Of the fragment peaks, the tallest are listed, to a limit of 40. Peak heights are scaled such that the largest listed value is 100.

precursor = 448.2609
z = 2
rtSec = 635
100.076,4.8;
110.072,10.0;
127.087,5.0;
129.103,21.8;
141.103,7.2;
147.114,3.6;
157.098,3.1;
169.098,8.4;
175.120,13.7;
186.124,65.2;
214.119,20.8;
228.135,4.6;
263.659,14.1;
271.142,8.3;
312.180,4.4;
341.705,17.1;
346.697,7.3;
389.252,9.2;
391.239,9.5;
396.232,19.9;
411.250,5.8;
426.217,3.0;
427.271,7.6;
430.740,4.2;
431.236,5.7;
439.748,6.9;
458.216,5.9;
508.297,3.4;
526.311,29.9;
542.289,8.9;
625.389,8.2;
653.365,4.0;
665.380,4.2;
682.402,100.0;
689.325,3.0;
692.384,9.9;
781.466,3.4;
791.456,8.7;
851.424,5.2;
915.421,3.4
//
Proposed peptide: NVGVHTLR
Confidence: very high
Not ruled out: none
Modified residues: none; Formula: C38H66N14O11; Monoisotopic mass: 894.5035 Da; Precursor error: +4.1 ppm; Cleavages seen: 6 of 7; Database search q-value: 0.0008
Peak identities:
- 110.072: imm. H
- 129.103: int VG-28
- 157.098: int VG
- 175.120: y1
- 186.124: a2
- 214.119: b2
- 263.659: y4^2+
- 271.142: b3
- 341.705: y6^2+
- 389.252: y3
- 391.239: y7^2+
- 439.748: precursor-17^2+
- 508.297: y4-18
- 526.311: y4
- 665.380: y6-17
- 682.402: y6
- 781.466: y7

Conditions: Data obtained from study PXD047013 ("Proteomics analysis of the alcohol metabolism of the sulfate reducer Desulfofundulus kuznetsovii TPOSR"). Taxonomy: Desulfofundulus sp. TPOSR. Experimental condition: strain: TPOSR (DSM 110707); genome: GCF_011393055.1; material: cells; treatment: lactate (20 mM) as electron donor; time: mid-exponential phase. Peptides were generated by digestion with trypsin. Which instrument and fragmentation? Orbitrap Exploris 480 and HCD.